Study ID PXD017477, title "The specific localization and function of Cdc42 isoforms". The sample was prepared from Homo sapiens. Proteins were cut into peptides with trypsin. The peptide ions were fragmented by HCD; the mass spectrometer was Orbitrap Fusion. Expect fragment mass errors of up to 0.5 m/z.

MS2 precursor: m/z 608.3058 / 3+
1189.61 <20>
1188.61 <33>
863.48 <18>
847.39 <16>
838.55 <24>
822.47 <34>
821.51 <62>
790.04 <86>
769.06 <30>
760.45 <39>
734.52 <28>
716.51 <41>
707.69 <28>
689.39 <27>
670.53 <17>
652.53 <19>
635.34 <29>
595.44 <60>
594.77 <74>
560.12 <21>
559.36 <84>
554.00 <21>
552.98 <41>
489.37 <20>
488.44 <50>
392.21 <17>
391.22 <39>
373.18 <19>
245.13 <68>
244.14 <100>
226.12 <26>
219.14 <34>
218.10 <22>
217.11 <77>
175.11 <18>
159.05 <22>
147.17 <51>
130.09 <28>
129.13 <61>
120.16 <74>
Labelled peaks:
m/z 147.17: y1
m/z 244.14: y2
m/z 391.22: y3
m/z 734.52: y6
m/z 863.48: y7
m/z 1188.61: y10
m/z 594.77: y10^2
m/z 652.53: y11^2
m/z 716.51: y12^2
m/z 790.04: y13^2
m/z 838.55: y14^2
m/z 559.36: y14^3
m/z 635.34: b5
m/z 847.39: b7
m/z 129.13: y1-H2O
m/z 226.12: y2-H2O
m/z 373.18: y3-H2O
m/z 217.11: a2
m/z 120.16: imm(F)
m/z 1189.61: y10+i
Putative IDs:
1) FPFQDPDLEKQSFPK (confidence 99%)
Intensity explained: 58%
Precursor neutral mass: 1821.896 Da
Residues whose order the peaks leave open: P6-D7, K10-S12